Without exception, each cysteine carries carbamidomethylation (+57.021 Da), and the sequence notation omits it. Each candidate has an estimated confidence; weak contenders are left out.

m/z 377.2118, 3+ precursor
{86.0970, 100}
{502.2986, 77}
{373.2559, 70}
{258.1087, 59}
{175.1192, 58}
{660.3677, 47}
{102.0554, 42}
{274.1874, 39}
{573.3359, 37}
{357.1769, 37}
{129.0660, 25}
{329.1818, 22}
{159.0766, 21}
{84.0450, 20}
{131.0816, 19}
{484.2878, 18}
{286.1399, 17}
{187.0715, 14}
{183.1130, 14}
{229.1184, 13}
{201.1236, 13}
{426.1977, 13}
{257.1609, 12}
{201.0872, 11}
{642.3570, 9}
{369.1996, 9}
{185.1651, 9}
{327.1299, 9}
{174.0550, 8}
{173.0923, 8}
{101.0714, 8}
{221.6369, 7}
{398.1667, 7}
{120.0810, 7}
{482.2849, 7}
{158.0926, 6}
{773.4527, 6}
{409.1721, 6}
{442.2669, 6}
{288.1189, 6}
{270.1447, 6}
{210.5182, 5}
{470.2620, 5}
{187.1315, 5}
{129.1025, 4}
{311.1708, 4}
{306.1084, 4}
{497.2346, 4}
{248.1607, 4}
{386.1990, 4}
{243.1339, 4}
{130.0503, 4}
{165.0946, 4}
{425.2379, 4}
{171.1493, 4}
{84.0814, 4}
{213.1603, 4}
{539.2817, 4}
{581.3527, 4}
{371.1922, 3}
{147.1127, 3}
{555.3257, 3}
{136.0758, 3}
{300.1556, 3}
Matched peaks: imm(E-H2O) (84.05), imm(L/I) (86.10), a2 (101.07), imm(E) (102.06), b2 (129.07), SA-CO internal (131.08), y1-NH3 (158.09), SA internal (159.08), AE-CO internal (173.09), y1 (175.12), IS-H2O internal (183.11), VI-CO internal (185.17), GE internal (187.07), y3 2+ (187.13), AE internal (201.09), IS internal (201.12), VI internal (213.16), EV internal (229.12), y2-NH3 (257.16), b3 (258.11), y2 (274.19), GEV internal (286.14), SAE internal (288.12), AEV internal (300.16), a4 (329.18), b4 (357.18), y3 (373.26), a5 (442.27), b5 (470.26), y4-H2O (484.29), y4 (502.30), b6-H2O (539.28), y5-H2O (555.33), y5 (573.34), y6-H2O (642.36), y6 (660.37), y7 (773.45)
Peptide: AGEVISAEVVR, probability 0.99
Chemical formula: C48H84N14O17
Theoretical neutral mass: 1128.6139 Da
Error: -0.3 ppm
Intensity explained: 85%
Bond coverage: 9 of 10
Organism: Cupriavidus necator
Order taken from the database: A1-G2

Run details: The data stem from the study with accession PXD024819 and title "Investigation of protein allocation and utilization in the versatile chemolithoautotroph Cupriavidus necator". The sample under study is from Cupriavidus necator H16. Sample conditions: strain: H16 (DSM 428); genome: GCA_000009285.2; material: whole cells; setting: chemostat steady state; medium: minimal medium, ammonium limitation (fructose carbon source); dilution rate: 0.20 per hour. The proteins were cleaved with trypsin. Spectra were acquired by HCD fragmentation; the instrument was Q Exactive HF.